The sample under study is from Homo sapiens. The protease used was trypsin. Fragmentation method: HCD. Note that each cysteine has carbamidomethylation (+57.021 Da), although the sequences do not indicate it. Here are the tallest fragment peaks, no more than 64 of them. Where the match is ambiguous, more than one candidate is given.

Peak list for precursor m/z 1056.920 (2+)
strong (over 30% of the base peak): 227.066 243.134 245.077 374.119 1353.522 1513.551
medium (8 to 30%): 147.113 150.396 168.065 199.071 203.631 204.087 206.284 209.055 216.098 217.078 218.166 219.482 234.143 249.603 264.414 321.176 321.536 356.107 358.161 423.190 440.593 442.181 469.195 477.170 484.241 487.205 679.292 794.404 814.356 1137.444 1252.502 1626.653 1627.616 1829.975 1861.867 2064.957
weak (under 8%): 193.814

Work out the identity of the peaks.
147.11 y1, 217.08 a2, 227.07 b2-H2O, 234.14 y2, 243.13 internal Q[Deamidated]L, 245.08 b2, 321.18 y3, 356.11 b3-H2O, 358.16 internal DQ[Deamidated]L, 374.12 b3, 469.20 b4-H2O, 484.24 y4, 487.21 b4, 814.36 y7, 1137.44 y9, 1353.52 y11, 1513.55 y12, 1626.65 y13

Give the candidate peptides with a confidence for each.
EDQ[Deamidated]LLCTDCYSNEYSSK
Confidence: almost certain

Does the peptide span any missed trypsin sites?
None present.